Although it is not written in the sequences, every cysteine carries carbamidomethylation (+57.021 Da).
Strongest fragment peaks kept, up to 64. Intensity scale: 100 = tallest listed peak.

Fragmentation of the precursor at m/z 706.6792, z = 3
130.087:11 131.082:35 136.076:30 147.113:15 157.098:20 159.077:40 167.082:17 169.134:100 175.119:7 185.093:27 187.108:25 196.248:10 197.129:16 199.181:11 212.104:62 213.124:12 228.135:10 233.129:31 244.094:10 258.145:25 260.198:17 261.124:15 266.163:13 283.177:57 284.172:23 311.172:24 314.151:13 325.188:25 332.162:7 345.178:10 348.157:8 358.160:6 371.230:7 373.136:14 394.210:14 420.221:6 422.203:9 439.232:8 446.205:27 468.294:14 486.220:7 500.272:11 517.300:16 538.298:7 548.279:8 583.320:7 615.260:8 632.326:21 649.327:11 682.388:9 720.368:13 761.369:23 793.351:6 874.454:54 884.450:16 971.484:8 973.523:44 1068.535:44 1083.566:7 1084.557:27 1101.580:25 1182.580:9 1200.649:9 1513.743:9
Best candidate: SAVSPYPSFNPSSDVDALHK
ID confidence: firm, 99%
PTMs: none | Molecular formula: C94H140N24O32 | Theoretical neutral mass: 2117.0065 Da | Precursor mass error: +4.3 ppm | Bond coverage: 13 of 19 | From protein: Annexin A1 (ANXA1, Q8HZM6) | Position in protein: 34-53 | Taxon: Equus caballus | Observed mass: 2117.016 Da | Specificity: one end was not made by the enzyme | Stretches of unproven order: S1-A2, P5-Y6, P7-F9, S13-D14, A17-L18
Peaks accounted for:
ion	m/z
y1-NH3	130.087
a2	131.082
Y immonium	136.076
y1	147.113
b2	159.077
b3	258.145
y2-H2O	266.163
y2	284.172
internal PSF-H2O	314.151
internal PSF	332.162
b4	345.178
internal SPY	348.157
internal PSFN	446.205
y4	468.294
internal PSSDV	486.220
y5	583.320
y6	682.388
y8	884.450
y9	971.484
y10	1068.535
y11	1182.580
y14	1513.743

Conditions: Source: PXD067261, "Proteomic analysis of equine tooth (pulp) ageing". This sample is of Equus caballus origin. Sample details: material: dental pulp of cheek tooth; extract: guanidine hydrochloride extract. Proteins were cut into peptides with trypsin. Tandem mass spectra were obtained on Q Exactive HF.